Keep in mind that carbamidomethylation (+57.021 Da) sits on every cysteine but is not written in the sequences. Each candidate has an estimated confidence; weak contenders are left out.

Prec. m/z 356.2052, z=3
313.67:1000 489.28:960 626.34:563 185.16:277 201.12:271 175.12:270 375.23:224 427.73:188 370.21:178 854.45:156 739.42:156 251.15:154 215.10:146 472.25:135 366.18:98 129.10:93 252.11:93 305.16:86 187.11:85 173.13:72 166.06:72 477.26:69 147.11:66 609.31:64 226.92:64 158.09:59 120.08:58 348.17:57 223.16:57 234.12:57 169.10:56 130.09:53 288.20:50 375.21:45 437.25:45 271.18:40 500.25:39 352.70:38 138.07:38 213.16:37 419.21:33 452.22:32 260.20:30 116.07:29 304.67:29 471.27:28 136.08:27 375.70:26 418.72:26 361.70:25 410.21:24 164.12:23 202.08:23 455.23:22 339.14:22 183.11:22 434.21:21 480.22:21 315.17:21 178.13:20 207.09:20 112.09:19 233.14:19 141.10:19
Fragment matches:
y5^2	313.67
y4	489.28
y5	626.34
a2	185.16
internal SL	201.12
y1	175.12
y3	375.23
y7^2	427.73
y6^2	370.21
y7	854.45
y6	739.42
internal LH	251.15
internal VD	215.10
y4-NH3	472.25
internal DLH	366.18
internal HN	252.11
y5-NH3^2	305.16
internal VD-CO	187.11
internal SL-CO	173.13
y8^2	477.26
y5-NH3	609.31
y1-NH3	158.09
internal LH-CO	223.16
y2	288.20
y2-NH3	271.18
b2	213.16
y7-NH3^2	419.21
internal LHNS	452.22
y5-H2O^2	304.67
y4-H2O	471.27
y7-H2O^2	418.72
y6-NH3^2	361.70
internal NS	202.08
internal HNS	339.14
internal SL-H2O	183.11
internal DLHN	480.22
internal NSL	315.17
imm. R-NH3	112.09
Ranked matches: {"IVDLHNSLR": "99%"}
Modifications: none; Elemental formula: C46H79N15O14; Calculated mass: 1065.5931 Da; Error: +0.6 ppm; Intensity explained: 85%; Bond coverage: 8 of 8; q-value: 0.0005

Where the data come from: Digestion protease: trypsin. Peptides were fragmented with HCD and the spectra were recorded on Orbitrap Exploris 480.